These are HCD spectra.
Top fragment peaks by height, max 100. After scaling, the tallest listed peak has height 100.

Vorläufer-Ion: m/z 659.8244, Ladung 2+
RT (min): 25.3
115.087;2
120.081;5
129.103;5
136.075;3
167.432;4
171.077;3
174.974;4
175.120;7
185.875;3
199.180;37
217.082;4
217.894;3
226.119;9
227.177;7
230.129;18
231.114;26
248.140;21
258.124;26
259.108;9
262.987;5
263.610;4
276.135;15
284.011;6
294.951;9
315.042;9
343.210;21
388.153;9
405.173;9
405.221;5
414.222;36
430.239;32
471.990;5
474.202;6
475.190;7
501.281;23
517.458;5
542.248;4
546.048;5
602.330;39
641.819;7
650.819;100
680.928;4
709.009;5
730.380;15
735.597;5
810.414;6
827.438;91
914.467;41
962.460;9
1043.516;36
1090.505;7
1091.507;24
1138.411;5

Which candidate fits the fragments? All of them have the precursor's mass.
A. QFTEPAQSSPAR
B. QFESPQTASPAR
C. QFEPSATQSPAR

Choice B (QFESPQTASPAR).

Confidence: very strong, 99%
Peaks accounted for: y1 = 175.12, y3 = 343.21, y4 = 430.24, y5 = 501.28, y6 = 602.33, y7 = 730.38, y8 = 827.44, y8^2+ = 414.22, y9 = 914.47, y10 = 1043.52, b2 = 276.14, b3 = 405.17, y8-17 = 810.41, y8-18^2+ = 405.22, b2-18 = 258.12, b2-17 = 259.11, b3-17 = 388.15, b4-18 = 474.20, b4-17 = 475.19, a2 = 248.14, p-18^2+ = 650.82, internal-ES = 217.08, internal-PQ = 226.12, immonium F = 120.08